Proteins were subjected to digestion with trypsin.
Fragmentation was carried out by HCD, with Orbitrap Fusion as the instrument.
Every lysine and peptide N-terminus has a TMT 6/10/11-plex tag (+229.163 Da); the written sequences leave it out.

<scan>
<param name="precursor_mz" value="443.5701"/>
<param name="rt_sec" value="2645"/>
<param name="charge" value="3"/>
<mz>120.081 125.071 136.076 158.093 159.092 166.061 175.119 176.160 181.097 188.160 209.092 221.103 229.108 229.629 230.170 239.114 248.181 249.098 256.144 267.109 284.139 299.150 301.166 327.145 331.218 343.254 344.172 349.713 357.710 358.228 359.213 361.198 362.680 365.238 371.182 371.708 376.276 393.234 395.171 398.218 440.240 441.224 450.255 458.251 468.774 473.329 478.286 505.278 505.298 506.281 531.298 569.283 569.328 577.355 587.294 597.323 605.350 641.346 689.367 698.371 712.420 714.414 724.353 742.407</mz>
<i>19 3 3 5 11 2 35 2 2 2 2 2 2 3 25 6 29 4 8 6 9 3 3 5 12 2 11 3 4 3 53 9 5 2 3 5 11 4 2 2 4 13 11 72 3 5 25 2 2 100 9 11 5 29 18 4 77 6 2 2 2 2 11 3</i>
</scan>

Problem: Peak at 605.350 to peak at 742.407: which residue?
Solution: Difference 137.057, in line with histidine (H) (residue mass 137.059).

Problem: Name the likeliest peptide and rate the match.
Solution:
1. EFVHEPWR	0.99

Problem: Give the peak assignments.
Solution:
* 120.081 = Imm-F
* 158.093 = y1-17
* 159.092 = Imm-W
* 175.119 = y1
* 229.629 = y3^2+
* 230.170 = tag ion
* 239.114 = HE-28 internal
* 249.098 = HE-18 internal
* 256.144 = PW-28 internal
* 267.109 = HE internal
* 284.139 = PW internal
* 331.218 = a1
* 344.172 = y2-17
* 359.213 = b1
* 361.198 = y2
* 362.680 = y5^2+
* 371.708 = b4^2+
* 440.240 = y3-18
* 441.224 = y3-17
* 458.251 = y3
* 478.286 = a2
* 506.281 = b2
* 569.283 = y4-18
* 577.355 = a3
* 587.294 = y4
* 605.350 = b3
* 714.414 = a4
* 724.353 = y5
* 742.407 = b4

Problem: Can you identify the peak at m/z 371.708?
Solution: m/z 371.708 is identified as b4^2+, representing the first 4 residues (EFVH), charge 2+.

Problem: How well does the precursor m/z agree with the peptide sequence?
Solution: The m/z should be 443.5698 in theory, so the error is +0.6 ppm.

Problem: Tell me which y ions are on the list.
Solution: y1, y2, y3, y4 and y5.